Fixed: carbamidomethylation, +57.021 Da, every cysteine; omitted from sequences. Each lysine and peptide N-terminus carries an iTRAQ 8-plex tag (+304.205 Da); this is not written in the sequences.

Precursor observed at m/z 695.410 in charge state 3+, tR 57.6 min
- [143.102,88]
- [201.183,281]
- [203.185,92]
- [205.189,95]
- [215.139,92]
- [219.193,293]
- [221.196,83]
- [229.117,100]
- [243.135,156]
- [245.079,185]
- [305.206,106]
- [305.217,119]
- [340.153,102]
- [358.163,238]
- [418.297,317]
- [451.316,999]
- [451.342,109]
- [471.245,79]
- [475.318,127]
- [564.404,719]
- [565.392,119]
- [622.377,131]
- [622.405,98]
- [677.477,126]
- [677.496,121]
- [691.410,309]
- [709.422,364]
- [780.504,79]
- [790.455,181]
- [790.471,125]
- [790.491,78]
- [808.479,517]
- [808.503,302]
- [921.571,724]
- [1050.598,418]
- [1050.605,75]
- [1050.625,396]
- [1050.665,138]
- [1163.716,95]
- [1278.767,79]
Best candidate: LGFSVLELDELLK
Estimated probability: 0.90
Runners-up: none in contention
Modified residues: only the fixed ones | Elemental formula: C83[13C]14H162N20[15N]2O27 | Theoretical neutral mass: 2083.2390 Da | Backbone bonds with an ion: 11 of 12 | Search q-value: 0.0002 | Protein's organism: Arachis hypogaea | Neutral mass: 2083.208 Da
Ions assigned: 451.316 (y1), 564.404 (y2), 677.477 (y3), 418.297 (b1), 475.318 (b2), 622.377 (b3), 709.422 (b4), 808.479 (b5), 921.571 (b6), 1050.605 (b7), 1163.716 (b8), 691.410 (b4-H2O), 790.471 (b5-H2O), 215.139 (int LE-CO), 229.117 (int LD), 243.135 (int LE), 245.079 (int DE), 340.153 (int ELD-H2O), 358.163 (int ELD), 471.245 (int LELD)

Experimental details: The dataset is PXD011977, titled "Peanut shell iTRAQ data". The biological source of the sample is Arachis hypogaea. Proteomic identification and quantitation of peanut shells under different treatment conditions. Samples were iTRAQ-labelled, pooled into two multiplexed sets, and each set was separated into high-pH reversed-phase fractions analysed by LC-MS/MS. Recorded for this sample: run type: fraction series; material: shell; extract: high-pH reversed-phase peptide fraction; itraq channels: mixed treatment conditions. Proteins were digested with trypsin. The mass spectrometer was TripleTOF 5600.